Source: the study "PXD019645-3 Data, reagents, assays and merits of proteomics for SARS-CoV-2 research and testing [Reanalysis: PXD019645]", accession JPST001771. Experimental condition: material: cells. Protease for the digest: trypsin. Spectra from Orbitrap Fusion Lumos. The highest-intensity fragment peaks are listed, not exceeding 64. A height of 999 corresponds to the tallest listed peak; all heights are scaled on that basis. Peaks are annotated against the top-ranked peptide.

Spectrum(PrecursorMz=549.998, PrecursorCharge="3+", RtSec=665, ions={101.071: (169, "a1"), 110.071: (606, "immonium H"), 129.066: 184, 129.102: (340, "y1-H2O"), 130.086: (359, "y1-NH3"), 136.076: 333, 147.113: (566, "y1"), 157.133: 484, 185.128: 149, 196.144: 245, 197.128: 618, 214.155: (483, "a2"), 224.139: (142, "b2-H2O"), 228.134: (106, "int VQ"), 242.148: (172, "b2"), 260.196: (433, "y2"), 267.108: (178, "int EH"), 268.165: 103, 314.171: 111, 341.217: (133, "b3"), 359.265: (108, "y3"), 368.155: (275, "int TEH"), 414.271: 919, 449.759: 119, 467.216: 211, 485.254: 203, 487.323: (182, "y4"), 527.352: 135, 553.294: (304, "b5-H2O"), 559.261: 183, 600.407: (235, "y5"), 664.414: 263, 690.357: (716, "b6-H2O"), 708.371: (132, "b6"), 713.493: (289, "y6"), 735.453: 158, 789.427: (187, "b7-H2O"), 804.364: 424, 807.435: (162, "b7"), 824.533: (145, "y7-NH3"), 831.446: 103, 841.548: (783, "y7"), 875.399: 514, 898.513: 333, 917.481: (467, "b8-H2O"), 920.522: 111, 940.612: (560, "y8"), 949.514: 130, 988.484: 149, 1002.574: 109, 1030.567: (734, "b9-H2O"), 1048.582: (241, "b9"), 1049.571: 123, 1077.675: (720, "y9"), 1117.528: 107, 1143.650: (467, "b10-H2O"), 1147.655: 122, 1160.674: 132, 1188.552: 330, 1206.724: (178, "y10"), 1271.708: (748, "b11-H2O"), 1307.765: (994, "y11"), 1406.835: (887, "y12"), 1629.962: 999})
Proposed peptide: QIVTEHVQLLQVIK, probability 0.99
Mods: none
Monoisotopic mass: 1646.9719 Da
Bond coverage: 12 of 13
Measured neutral mass: 1646.972 Da
Stretches of unproven order: Q1-I2